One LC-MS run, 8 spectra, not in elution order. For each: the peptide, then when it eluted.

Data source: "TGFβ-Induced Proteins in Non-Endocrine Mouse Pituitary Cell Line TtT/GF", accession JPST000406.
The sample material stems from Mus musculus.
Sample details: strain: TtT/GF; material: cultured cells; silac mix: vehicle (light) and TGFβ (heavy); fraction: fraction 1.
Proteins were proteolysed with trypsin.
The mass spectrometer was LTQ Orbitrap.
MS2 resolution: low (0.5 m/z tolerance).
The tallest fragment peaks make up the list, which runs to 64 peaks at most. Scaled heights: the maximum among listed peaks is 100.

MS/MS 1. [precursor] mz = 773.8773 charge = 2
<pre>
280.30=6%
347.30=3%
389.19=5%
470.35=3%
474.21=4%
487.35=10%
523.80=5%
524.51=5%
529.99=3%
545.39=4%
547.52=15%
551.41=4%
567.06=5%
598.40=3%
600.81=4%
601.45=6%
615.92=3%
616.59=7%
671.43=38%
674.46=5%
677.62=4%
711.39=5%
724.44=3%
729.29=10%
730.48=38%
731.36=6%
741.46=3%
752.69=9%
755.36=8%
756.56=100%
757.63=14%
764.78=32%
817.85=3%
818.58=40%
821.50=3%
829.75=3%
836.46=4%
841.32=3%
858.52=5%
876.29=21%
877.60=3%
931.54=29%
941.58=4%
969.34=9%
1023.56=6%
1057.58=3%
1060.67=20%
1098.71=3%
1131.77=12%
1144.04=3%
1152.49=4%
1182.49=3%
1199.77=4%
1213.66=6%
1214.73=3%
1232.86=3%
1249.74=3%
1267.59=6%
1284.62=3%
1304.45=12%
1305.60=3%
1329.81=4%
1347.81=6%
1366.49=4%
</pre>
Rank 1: AQDTAELFFEDVR(+6) - 0.99
Fragment assignments: y2 at 280.30, b5-NH3 at 470.35, b5 at 487.35, y4 at 524.51, b6-H2O at 598.40, y5 at 671.43, y11 2+ at 674.46, b7-H2O at 711.39, b7 at 729.29, precursor-H2O 2+ at 764.78, y6 at 818.58, b8-H2O at 858.52, y7 at 931.54, b9 at 1023.56, y8 at 1060.67, y9 at 1131.77, b10 at 1152.49, b11-H2O at 1249.74, b11 at 1267.59, y11-H2O at 1329.81, y11 at 1347.81
Recorded at 68.5 min

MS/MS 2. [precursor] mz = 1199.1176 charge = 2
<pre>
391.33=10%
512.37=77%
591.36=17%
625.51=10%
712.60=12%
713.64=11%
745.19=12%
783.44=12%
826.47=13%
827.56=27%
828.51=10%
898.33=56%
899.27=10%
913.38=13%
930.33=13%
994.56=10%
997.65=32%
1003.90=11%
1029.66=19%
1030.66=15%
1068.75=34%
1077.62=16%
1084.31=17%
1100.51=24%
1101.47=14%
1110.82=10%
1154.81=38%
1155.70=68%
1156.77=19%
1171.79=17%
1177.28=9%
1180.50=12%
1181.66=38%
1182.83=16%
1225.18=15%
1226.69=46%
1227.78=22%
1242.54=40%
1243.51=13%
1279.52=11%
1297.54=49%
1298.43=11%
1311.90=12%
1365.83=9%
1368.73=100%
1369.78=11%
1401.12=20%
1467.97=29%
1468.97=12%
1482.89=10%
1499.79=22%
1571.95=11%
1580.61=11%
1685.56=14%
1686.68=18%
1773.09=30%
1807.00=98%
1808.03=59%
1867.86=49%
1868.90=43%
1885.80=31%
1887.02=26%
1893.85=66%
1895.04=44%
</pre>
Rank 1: NEFLSPELVAAASAVADSLPFDK(+6) - 0.99
Fragment assignments: b3 at 391.33, y4 at 512.37, b5 at 591.36, y5 at 625.51, y6 at 712.60, y7 at 827.56, y7 13C at 828.51, y8 at 898.33, y8 13C at 899.27, b8-NH3 at 913.38, b8 at 930.33, y9 at 997.65, b9 at 1029.66, b9 13C at 1030.66, y10 at 1068.75, y21 2+ at 1077.62, b10 at 1100.51, b10 13C at 1101.47, y11 at 1155.70, y11 13C at 1156.77, b11 at 1171.79, y12 at 1226.69, y12 13C at 1227.78, b12 at 1242.54, b12 13C at 1243.51, y13 at 1297.54, y13 13C at 1298.43, y14 at 1368.73, y14 13C at 1369.78, y15 at 1467.97, y15 13C at 1468.97, b15-NH3 at 1482.89, b15 at 1499.79, b18 at 1773.09, y18 at 1807.00, y18 13C at 1808.03, b19 at 1885.80, y19 at 1893.85, y19 13C at 1895.04
Recorded at 115.6 min

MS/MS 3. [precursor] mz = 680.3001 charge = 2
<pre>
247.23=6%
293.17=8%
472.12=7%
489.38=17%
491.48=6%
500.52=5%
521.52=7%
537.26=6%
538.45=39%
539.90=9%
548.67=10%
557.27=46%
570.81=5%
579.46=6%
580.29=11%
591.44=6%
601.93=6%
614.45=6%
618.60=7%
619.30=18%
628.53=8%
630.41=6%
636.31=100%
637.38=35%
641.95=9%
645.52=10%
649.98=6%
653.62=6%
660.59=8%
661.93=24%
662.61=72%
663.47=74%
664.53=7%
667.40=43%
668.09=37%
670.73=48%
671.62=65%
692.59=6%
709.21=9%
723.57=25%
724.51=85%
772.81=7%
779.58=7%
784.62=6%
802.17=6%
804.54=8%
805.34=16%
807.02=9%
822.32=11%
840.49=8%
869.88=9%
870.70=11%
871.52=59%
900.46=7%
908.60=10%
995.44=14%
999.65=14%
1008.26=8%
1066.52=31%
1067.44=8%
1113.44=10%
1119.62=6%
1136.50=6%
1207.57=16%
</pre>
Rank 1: DMNQFGEGEQAK(+6) - 0.99
Fragment assignments: b2 at 247.23, b4-NH3 at 472.12, b4 at 489.38, y9 2+ at 500.52, y5 at 538.45, y10 2+ at 557.27, b5-NH3 at 619.30, b5 at 636.31, b5 13C at 637.38, y6 at 667.40, precursor-H2O 2+ at 671.62, y7 at 724.51, b7-H2O at 804.54, b7-NH3 at 805.34, b7 at 822.32, y8 at 871.52, y9 at 999.65, y10 at 1113.44, b10-NH3 at 1119.62, b10 at 1136.50, b11 at 1207.57
Recorded at 37.8 min

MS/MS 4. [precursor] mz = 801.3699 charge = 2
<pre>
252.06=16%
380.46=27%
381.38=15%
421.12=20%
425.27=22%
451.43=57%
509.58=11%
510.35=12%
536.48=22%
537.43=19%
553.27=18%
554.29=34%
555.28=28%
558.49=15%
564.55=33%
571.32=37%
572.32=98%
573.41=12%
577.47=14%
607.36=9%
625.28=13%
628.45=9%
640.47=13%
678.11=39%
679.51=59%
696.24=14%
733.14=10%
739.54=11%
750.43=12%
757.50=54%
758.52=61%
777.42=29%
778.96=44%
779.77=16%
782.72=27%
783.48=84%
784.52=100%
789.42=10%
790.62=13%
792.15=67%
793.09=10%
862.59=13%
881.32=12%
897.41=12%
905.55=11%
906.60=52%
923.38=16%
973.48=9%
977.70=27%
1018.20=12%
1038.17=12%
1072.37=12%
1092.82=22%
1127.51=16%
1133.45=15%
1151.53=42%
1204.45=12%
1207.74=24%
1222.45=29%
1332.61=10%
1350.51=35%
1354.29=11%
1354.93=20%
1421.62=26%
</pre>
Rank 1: SC(cam)FDDAVQDIAQAR(+6) - 0.99
Fragment assignments: y2 at 252.06, y3 at 380.46, y4 at 451.43, b4 at 510.35, y5 at 564.55, b5-H2O at 607.36, b5 at 625.28, y12 2+ at 678.11, y6 at 679.51, b6 at 696.24, b7-H2O at 777.42, y7-NH3 at 790.62, precursor-H2O 2+ at 792.15, b8-H2O at 905.55, y8 at 906.60, b8 at 923.38, y9 at 977.70, y10 at 1092.82, b10-H2O at 1133.45, b10 at 1151.53, y11 at 1207.74, b11 at 1222.45, b12-H2O at 1332.61, b12 at 1350.51, y12 at 1354.93, b13 at 1421.62
Recorded at 58.6 min

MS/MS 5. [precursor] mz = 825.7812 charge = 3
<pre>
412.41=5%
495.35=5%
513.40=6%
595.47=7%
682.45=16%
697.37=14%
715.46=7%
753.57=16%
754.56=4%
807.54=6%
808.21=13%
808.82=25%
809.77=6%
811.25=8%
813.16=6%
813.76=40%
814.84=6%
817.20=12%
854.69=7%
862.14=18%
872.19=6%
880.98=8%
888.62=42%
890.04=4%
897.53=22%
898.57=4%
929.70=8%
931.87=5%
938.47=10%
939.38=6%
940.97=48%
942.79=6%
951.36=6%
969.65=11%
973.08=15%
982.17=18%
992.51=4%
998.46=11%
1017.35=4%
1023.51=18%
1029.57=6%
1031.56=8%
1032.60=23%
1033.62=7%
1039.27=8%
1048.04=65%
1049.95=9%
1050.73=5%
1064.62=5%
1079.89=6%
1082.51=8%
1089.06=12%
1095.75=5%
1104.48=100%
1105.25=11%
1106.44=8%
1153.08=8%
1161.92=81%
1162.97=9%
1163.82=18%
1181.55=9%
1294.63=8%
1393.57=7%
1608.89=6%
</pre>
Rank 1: GVAALTSDPAVQAIVLDTASDVLDK(+6) - 0.99
Fragment assignments: b5 at 412.41, b6-H2O at 495.35, b6 at 513.40, y5 at 595.47, y6 at 682.45, b8-H2O or b15 2+ at 697.37, b8 at 715.46, y7 at 753.57, y7 13C at 754.56, y8 at 854.69, b18 2+ at 862.14, y17-H2O 2+ at 872.19, y17 2+ at 880.98, b19-H2O 2+ at 888.62, b19 2+ at 897.53, y18-H2O 2+ at 929.70, y18 2+ at 938.47, b20 2+ at 940.97, y9 at 969.65, y19-H2O 2+ at 973.08, y19 2+ at 982.17, b21 2+ at 998.46, y20 2+ at 1032.60, b22-H2O 2+ at 1039.27, b22 2+ at 1048.04, y10-H2O at 1064.62, y10 at 1082.51, y21 2+ at 1089.06, b23-H2O 2+ at 1095.75, b23 2+ at 1104.48, b24 2+ at 1161.92, y11-H2O or b13-H2O at 1163.82, y11 or b13 at 1181.55, y12 or b14 at 1294.63
Recorded at 104.6 min

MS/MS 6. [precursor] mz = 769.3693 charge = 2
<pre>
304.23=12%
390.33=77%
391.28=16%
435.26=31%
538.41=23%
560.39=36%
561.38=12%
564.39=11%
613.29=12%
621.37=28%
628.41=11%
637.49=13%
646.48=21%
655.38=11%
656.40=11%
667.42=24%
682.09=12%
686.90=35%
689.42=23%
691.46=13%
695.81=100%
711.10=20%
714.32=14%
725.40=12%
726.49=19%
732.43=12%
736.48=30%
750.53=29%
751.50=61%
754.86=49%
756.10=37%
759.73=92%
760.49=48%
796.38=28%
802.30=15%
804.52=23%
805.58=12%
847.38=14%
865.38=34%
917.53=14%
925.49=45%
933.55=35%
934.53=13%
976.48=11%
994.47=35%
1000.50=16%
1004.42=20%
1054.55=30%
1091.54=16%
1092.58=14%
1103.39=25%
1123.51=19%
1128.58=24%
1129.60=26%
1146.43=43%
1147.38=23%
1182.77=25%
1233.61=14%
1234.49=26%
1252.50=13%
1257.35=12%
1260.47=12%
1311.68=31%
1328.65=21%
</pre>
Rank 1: ILEQEEEEEQAGK(+6) - 0.99
Fragment assignments: y5 at 538.41, b5 at 613.29, y6 at 667.42, b6-NH3 at 725.40, y7 at 796.38, y8 at 925.49, b8 at 1000.50, y9 at 1054.55, b9 at 1129.60, y11 at 1311.68, b11 at 1328.65
Recorded at 34.2 min

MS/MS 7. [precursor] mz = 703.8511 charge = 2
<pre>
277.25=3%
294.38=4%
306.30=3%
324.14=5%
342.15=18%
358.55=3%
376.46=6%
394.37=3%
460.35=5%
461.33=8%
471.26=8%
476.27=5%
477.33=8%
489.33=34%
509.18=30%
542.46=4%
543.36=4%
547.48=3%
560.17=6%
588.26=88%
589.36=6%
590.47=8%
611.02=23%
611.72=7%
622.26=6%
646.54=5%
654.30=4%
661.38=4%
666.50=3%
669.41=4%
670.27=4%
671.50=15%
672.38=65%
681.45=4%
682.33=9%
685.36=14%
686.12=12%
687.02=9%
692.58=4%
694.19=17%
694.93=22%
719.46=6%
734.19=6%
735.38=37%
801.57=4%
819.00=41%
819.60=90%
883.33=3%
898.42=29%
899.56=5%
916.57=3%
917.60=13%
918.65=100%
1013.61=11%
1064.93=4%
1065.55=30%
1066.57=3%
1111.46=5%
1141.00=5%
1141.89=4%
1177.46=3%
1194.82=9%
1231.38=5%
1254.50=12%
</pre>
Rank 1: DPEFVFYDQLK(+6) - 0.99
Fragment assignments: b3-H2O at 324.14, b3 at 342.15, y3 at 394.37, a4 at 461.33, b4-H2O at 471.26, b4 at 489.33, y4 at 509.18, b5 at 588.26, b5 13C at 589.36, y10 2+ at 646.54, y5-H2O at 654.30, y5 at 672.38, precursor-H2O 2+ at 694.93, b6 at 735.38, y6-H2O at 801.57, y6 at 819.60, b7 at 898.42, b7 13C at 899.56, y7 at 918.65, b8 at 1013.61, y8 at 1065.55, y8 13C at 1066.57, y9 at 1194.82, b10 at 1254.50
Recorded at 72.0 min

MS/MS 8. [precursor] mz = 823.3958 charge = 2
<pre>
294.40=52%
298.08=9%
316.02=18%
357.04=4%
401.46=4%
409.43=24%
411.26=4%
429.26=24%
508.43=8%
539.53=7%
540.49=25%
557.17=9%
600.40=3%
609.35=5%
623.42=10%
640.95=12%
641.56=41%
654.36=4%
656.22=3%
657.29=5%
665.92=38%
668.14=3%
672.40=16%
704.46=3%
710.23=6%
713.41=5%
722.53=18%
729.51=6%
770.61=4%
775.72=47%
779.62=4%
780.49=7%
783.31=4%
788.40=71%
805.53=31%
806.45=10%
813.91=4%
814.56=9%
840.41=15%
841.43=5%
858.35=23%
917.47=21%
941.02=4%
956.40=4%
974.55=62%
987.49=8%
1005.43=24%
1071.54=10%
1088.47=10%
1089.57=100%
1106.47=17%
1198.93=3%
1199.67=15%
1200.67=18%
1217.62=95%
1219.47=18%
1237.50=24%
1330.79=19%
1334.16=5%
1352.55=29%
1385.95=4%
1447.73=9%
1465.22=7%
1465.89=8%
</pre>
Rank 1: DSLLQDGEFTMDLR(+6) - 0.99
Fragment assignments: y2 at 294.40, b3-H2O at 298.08, b3 at 316.02, a4 at 401.46, y3 at 409.43, b4-H2O at 411.26, b4 at 429.26, y4 or b5-NH3 at 540.49, b5 at 557.17, y10-H2O 2+ at 600.40, y10 2+ at 609.35, y5-H2O at 623.42, y5 at 641.56, b6-H2O at 654.36, y11 2+ at 665.92, b6 at 672.40, y12-H2O 2+ at 713.41, y12 2+ at 722.53, b7 at 729.51, y6-H2O at 770.61, y6 at 788.40, precursor-H2O 2+ at 814.56, b8-H2O at 840.41, b8 at 858.35, y7 at 917.47, y8-H2O at 956.40, y8 at 974.55, b9-H2O at 987.49, b9 at 1005.43, y9-H2O at 1071.54, b10-H2O at 1088.47, y9 at 1089.57, b10 at 1106.47, y10-H2O at 1199.67, y10-NH3 at 1200.67, y10 at 1217.62, b11-H2O at 1219.47, b11 at 1237.50, y11 at 1330.79, b12 at 1352.55, b13-H2O at 1447.73, b13 at 1465.89
Recorded at 79.6 min